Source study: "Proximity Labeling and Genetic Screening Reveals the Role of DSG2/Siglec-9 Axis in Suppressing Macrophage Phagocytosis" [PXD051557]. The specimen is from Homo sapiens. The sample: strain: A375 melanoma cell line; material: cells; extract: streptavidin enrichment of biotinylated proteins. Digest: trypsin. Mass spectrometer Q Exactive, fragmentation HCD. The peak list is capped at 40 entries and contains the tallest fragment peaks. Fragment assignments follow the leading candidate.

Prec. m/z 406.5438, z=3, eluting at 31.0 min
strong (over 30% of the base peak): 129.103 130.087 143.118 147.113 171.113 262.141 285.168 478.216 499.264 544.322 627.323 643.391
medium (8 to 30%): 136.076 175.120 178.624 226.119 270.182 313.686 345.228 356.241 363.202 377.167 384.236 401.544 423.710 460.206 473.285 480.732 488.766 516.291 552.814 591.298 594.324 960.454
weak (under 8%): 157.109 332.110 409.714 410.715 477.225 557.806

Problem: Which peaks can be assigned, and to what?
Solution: 147.113 is y1 +K | 262.141 is y2 +D | 377.167 is y3 +N(deam) | 478.216 is y4 +T | 591.298 is y5 +L | 285.168 is b2 +RQ | 384.236 is b3 +V | 499.264 is b4 +D | 627.323 is b5 +Q | 129.103 is y1-H2O | 130.087 is y1-NH3 | 460.206 is y4-H2O | 356.241 is a3 | 332.110 is int. TN(deam)D

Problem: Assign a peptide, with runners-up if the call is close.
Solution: RQVDQLTN(deam)DK
Confidence: 0.99

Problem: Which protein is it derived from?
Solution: Vimentin (VIM, P08670), residues 159 to 168.

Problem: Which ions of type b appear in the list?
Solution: b2, b3, b4 and b5.